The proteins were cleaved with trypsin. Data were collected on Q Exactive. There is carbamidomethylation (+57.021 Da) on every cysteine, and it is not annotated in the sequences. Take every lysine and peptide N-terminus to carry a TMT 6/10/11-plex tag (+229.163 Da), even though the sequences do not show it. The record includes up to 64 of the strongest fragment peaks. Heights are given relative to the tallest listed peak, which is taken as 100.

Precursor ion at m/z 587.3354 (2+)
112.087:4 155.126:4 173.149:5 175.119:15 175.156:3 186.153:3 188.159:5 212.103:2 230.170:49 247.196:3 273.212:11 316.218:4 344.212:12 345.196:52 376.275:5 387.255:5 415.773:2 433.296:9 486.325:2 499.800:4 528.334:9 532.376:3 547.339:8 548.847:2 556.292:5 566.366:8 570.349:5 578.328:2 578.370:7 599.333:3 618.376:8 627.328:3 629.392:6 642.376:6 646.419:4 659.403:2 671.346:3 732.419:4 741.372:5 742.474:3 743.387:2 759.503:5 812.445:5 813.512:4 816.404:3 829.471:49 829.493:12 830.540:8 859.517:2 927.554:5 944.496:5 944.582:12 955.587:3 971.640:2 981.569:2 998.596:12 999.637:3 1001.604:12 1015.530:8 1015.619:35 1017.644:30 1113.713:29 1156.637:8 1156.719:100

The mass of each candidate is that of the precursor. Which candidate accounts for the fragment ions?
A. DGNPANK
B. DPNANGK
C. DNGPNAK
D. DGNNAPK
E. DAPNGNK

DPNANGK, choice B.

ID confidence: very high, 99%
Marked peaks: 345.196 b1; 829.471 y6; 230.170 whole tag; 433.296 y2; 547.339 y3; 618.376 y4; 812.445 y6-NH3; 376.275 y1; 556.292 b3; 741.372 b5; 732.419 y5; 627.328 b4; 599.333 a4; 578.328 prec-H2O^2+